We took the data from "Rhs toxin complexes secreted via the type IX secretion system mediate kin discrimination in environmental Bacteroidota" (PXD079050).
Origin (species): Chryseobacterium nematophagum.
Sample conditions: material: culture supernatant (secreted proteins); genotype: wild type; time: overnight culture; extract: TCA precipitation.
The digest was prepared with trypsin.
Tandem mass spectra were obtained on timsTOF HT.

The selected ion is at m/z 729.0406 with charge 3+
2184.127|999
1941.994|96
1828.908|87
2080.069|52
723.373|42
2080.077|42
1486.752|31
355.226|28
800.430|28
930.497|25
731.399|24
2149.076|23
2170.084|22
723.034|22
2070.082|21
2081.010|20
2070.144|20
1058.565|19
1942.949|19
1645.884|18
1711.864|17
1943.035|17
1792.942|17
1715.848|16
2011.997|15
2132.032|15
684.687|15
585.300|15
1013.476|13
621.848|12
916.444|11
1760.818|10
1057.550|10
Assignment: N(+0.98)KLNDLEDALQQAKEDLAR (very low, 30%); else something unlisted (medium, 70%)
Assigned peaks: y6 (731.399) | y8 (930.497) | y9 (1058.565) | y11^2+ (621.848) | y13 (1486.752) | y14^2+ (800.430) | y16 (1828.908) | y17 (1941.994) | y18 (2070.082) | b15 (1711.864) | y5-H2O (585.300) | precursor-H2O^3+ (723.034) | precursor-NH3^3+ (723.373)